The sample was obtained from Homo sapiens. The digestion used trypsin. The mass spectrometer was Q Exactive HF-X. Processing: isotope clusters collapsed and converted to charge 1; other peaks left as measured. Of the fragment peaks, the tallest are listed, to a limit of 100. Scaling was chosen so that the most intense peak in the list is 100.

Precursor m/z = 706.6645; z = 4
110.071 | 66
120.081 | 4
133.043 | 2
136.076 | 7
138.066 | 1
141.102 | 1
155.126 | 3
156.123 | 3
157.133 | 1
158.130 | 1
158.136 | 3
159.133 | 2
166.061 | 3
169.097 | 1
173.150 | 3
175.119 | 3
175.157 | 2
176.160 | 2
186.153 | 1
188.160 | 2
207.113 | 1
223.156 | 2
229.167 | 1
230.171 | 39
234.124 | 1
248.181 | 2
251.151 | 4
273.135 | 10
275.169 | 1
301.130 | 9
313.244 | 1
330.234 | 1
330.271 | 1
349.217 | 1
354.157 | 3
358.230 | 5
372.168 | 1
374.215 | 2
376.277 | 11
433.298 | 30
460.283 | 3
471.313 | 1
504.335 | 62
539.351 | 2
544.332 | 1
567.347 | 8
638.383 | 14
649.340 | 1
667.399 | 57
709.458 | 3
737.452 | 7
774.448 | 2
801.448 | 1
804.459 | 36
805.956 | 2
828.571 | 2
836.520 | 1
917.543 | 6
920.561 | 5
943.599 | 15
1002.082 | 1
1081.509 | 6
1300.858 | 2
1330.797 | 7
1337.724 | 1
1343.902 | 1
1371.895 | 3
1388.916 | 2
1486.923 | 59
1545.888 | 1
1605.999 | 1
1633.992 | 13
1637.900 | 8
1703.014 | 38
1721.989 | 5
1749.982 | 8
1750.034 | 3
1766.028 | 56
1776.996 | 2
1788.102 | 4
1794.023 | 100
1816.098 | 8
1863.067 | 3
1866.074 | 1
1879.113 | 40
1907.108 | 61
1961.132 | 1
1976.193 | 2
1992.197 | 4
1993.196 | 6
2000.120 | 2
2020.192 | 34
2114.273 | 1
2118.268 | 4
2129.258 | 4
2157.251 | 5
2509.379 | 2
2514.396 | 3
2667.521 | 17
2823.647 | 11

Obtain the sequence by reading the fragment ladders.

The neutral mass calculated from the precursor m/z 706.6645 and charge 4+ is 2822.629 Da.

Take water plus a proton (19.018) as the start and read the y series from the C-terminus:
y1 376.277: +357.259 = K(+229.16)
y2 433.298: +57.021 = G
y3 504.335: +71.037 = A
y4 667.399: +163.064 = Y
y5 804.459: +137.060 = H
y6 917.543: +113.084 = L/I
y? 1337.724: +420.181 = an unassigned stretch
Delta mass, final y ion to intact peptide (MH+): 1485.91 = an unassigned stretch

b-ion series, N-terminus onward, starting at 1.007 (a proton):
b1 358.230: +357.223 = Q with the terminal +229.16
b2 471.313: +113.083 = L/I
b3 828.571: +357.258 = K(+229.16)
b4 943.599: +115.028 = D
b5 1300.858: +357.259 = K(+229.16)
b6 1371.895: +71.037 = A
b7 1486.923: +115.028 = D
b8 1633.992: +147.069 = F
b9 1794.023: +160.031 = C(+57.02)
b10 1907.108: +113.085 = L/I
b11 2020.192: +113.084 = L/I
b12 2157.251: +137.059 = H

Peptide matched to the spectrum: (+229.16)-QLK(+229.16)DK(+229.16)ADFC(+57.02)IIHYAGK(+229.16), computed mass 2822.629 Da. The masses do not tell L from I, so that choice is not read from the ladders.

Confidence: 99%
Annotation:
110.071	immonium H
120.081	immonium F
133.043	immonium C(cam)
136.076	immonium Y
223.156	IH-CO internal
230.171	cleaved tag
251.151	IH internal
273.135	HY-CO internal
301.130	HY internal
330.234	a1
358.230	b1
372.168	HYA internal
376.277	y1
433.298	y2
471.313	b2
504.335	y3
544.332	DK(+229.16)A internal
667.399	y4
804.459	y5
828.571	b3
917.543	y6
943.599	b4
1002.082	b11-NH3++
1300.858	b5
1337.724	y9
1343.902	a6
1371.895	b6
1486.923	b7
1605.999	a8
1633.992	b8
1766.028	a9
1776.996	b9-NH3
1794.023	b9
1879.113	a10
1907.108	b10
1992.197	a11
1993.196	a11 iso1
2020.192	b11
2129.258	a12
2157.251	b12
2823.647	precursor